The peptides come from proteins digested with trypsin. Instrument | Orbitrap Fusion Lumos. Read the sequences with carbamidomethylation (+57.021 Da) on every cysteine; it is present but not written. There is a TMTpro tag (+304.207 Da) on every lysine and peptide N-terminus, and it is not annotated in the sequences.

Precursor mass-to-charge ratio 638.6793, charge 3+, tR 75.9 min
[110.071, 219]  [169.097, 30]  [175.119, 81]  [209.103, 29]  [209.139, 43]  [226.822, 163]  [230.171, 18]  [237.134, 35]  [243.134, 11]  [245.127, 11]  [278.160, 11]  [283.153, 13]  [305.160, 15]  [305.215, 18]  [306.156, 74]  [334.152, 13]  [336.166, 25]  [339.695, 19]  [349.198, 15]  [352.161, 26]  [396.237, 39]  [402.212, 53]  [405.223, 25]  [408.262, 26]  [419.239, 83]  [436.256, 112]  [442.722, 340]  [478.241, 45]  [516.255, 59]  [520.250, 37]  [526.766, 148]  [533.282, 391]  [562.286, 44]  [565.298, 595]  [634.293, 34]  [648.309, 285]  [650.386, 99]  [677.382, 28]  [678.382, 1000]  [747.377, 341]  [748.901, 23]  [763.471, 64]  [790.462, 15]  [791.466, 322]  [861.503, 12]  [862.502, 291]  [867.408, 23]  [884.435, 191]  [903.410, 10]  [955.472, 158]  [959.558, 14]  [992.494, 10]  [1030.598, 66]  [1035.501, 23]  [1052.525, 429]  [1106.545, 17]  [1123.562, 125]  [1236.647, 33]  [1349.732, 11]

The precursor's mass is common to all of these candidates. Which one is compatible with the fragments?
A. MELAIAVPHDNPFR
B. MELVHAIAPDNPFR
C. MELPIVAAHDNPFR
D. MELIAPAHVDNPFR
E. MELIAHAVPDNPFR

Pick D, MELIAPAHVDNPFR. Totals of matched b and y ions: 12 for A, 9 for B, 9 for C, 22 for D and 15 for E.

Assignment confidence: 99%
Annotated peaks: 175.12: y1 +R | 419.24: y3 +PF | 533.28: y4 +N | 648.31: y5 +D | 747.38: y6 +V | 884.44: y7 +H | 442.72: y7++ | 955.47: y8 +A | 478.24: y8++ | 1052.53: y9 +P | 526.77: y9++ | 1123.56: y10 +A | 562.29: y10++ | 1236.65: y11 +I | 1349.73: y12 +L | 436.26: b1 +M | 565.30: b2 +E | 678.38: b3 +L | 791.47: b4 +I | 862.50: b5 +A | 959.56: b6 +P | 1030.60: b7 +A | 305.16: y2-NH3 | 402.21: y3-NH3 | 516.26: y4-NH3 | 867.41: y7-NH3 | 1035.50: y9-NH3 | 1106.55: y10-NH3 | 408.26: a1 | 650.39: a3 | 763.47: a4 | 169.10: int(AP) | 209.10: int(AH) | 209.14: int(HV-CO) | 237.13: int(HV) | 243.13: int(EL) | 245.13: int(PF) | 306.16: int(PAH) | 352.16: int(HVD) | 405.22: int(PAHV) | 520.25: int(PAHVD) | 634.29: int(PAHVDN) | 110.07: H immonium | 305.22: tag ion